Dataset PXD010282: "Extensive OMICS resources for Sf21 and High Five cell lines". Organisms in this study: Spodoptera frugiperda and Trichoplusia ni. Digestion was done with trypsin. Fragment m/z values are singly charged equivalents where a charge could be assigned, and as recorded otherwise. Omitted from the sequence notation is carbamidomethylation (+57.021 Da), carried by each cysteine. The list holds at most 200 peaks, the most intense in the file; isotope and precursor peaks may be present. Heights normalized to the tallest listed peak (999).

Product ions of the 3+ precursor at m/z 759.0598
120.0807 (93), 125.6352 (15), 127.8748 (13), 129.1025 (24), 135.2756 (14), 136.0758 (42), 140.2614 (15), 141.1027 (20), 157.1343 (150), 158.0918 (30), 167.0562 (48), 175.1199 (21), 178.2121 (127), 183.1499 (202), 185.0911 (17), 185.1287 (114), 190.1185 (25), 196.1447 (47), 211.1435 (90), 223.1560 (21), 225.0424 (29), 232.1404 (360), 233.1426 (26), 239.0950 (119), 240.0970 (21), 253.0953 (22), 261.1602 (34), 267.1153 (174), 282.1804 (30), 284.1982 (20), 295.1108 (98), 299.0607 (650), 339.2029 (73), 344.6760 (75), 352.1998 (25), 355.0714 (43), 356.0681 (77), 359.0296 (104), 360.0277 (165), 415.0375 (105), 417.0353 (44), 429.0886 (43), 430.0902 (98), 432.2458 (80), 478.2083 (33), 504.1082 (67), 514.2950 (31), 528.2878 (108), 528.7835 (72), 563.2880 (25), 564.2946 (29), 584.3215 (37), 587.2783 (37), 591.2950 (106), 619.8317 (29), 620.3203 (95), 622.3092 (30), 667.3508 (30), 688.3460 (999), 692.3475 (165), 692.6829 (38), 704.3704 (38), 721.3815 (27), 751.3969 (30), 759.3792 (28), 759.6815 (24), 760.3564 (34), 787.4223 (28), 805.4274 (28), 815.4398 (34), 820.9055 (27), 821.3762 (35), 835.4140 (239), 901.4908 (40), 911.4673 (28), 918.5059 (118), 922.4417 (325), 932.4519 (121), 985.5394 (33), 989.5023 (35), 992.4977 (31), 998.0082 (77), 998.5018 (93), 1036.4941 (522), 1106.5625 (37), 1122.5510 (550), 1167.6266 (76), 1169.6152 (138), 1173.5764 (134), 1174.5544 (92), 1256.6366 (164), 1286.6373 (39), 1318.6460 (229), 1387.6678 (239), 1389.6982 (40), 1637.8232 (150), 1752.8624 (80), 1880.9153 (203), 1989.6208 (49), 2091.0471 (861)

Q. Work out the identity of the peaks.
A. 175.12: y1, 232.14: y2, 478.21: y4, 591.30: y5, 688.35: y6, 344.68: y6++, 835.41: y7, 922.44: y8, 1036.49: y9, 587.28: y10++, 1286.64: y11, 1387.67: y12, 1637.82: y14, 1752.86: y15, 1880.92: y16, 2091.05: y18, 185.13: b2, 282.18: b3, 158.09: y1-NH3, 932.45: y16-NH3++, 157.13: a2, 183.15: internal PL-CO, 211.14: internal PL, 253.10: internal DH, 339.20: internal PLQ, 352.20: internal HIT, 704.37: internal PLQDHI, 120.08: imm(F), 233.14: y2 isotope

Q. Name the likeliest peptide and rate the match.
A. LAPLQDHITLHNSFPLMDGR
Chance of being right: 99%

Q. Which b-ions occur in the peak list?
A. b2 and b3.

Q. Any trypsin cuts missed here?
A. No, none.

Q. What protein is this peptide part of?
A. Coiled-coil and C2 domain-containing protein 1-like isoform X1 (LOC113508184, A0A7E5X3I3, Trichoplusia ni), residues 807 to 826.

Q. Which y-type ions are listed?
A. y1, y2, y4, y5, y6, y7, y8, y9, y10, y11, y12, y14, y15, y16 and y18.